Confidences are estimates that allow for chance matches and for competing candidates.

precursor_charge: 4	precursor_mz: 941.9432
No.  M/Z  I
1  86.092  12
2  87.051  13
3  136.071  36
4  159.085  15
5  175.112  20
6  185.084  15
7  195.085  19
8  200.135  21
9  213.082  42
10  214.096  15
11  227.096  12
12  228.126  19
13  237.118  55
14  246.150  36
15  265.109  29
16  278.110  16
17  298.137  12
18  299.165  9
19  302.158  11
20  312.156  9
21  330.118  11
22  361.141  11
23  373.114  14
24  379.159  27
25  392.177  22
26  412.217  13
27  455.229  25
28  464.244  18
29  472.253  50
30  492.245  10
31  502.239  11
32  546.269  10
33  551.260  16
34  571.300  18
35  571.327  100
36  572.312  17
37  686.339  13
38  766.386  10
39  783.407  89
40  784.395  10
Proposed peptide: TYNIAWWGNNYYDVNELGHISVC(+57.02)PDPDVPEAR (about even, 60%)
Observed mass: 3763.744 Da
Labelled peaks:
y5: 571.327
y7: 783.407
y4: 472.253
b3: 379.159
y4-NH3: 455.229
y6: 686.339
b4: 492.245
y7-NH3: 766.386
int PDV: 312.156

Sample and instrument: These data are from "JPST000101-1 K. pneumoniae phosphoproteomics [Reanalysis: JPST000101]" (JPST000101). Organism(s): Klebsiella pneumoniae. The sample: extract: phosphopeptide enrichment. Digestion protease: trypsin. Measured on TripleTOF 5600.